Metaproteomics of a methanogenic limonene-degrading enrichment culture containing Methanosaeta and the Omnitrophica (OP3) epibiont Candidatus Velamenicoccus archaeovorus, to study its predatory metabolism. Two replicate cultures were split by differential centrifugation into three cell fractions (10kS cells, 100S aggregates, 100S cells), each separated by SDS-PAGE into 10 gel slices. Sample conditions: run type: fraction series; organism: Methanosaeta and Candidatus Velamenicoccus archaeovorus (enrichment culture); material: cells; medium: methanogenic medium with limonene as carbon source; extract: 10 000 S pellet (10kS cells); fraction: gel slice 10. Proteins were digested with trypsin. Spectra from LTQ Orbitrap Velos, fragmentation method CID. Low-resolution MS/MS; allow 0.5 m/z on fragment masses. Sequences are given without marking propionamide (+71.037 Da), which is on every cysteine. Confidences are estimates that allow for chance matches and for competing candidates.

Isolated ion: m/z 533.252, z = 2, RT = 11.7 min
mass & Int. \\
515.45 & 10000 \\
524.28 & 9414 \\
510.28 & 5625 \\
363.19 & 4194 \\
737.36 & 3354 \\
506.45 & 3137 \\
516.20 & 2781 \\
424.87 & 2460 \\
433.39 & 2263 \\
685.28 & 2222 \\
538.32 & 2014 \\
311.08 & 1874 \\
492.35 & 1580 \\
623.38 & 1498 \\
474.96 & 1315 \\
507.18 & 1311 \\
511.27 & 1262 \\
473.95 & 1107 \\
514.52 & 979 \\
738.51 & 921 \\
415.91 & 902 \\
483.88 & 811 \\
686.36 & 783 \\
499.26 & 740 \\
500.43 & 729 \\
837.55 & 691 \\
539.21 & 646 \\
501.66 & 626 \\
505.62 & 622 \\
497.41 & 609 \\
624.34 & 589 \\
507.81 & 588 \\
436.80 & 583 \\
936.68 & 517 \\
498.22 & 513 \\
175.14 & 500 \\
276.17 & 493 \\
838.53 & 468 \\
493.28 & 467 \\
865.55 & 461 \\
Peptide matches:
1. EAQNLM(+15.99)STR - firm
PTMs: oxidation on M6
Formula: C41H72N14O17S
Calculated monoisotopic mass: 1064.4921 Da
Explained intensity: 53%
Stretches of unproven order: E1-A2
Annotated peaks:
175.14: y1
276.17: y2
311.08: b3-18
363.19: y3
433.39: y7^2
492.35: y4-18
510.28: y4
511.27: y4+i
524.28: parent-18^2
538.32: b5-18
623.38: y5
624.34: y5+i
685.28: b6-18
737.36: y6
738.51: y6+i
865.55: y7